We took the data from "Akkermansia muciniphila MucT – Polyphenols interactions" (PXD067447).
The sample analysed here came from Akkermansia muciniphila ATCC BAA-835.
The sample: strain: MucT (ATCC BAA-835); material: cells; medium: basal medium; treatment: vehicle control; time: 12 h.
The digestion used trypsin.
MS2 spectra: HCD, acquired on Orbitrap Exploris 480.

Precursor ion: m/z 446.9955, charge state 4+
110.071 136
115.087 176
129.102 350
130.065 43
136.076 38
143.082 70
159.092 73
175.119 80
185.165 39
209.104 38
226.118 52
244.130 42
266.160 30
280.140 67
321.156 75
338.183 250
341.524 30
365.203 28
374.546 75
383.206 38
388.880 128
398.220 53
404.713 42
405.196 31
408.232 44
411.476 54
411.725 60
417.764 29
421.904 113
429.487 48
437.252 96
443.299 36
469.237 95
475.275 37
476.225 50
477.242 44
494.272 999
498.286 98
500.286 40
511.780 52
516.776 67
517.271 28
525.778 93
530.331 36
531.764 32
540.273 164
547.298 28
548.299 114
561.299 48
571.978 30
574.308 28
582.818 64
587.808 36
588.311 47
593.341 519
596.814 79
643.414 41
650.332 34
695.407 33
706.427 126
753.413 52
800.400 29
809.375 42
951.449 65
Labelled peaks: 175.119 y1, 338.183 y2, 437.252 y3, 494.272 y4, 593.341 y5, 706.427 y6, 417.764 y7²⁺, 475.275 y8²⁺, 753.413 y12²⁺, 548.299 y13³⁺, 411.476 y13⁴⁺, 571.978 y14³⁺, 143.082 b2, 280.140 b3, 408.232 b4, 650.332 b6, 951.449 b8, 476.225 b8²⁺, 540.273 b9²⁺, 596.814 b10²⁺, 321.156 y2-NH3, 477.242 y4-NH3, 531.764 b9-NH3²⁺, 587.808 b10-H2O²⁺, 115.087 a2, 209.104 internal AH, 244.130 internal DK, 266.160 internal HK, 110.071 immonium H, 136.076 immonium Y, 159.092 immonium W, 411.725 y13⁴⁺ iso1, 588.311 b10-H2O²⁺ iso1
Call: AAHKQNWDKIVGVYR
Confidence: 99%
Modified residues: none | Chemical formula: C81H125N25O21 | Calculated mass: 1783.9482 Da | Error: +2.6 ppm | Share of listed intensity explained: 66% | Bond coverage: 13 of 14 | Neutral mass: 1783.953 Da | Residues whose order the peaks leave open: Q5-N6
Probably co-isolated: RLPMPVLSPAKK (3+), giving 443.299 y4, 498.286 b4, 530.331 y5, 643.414 y6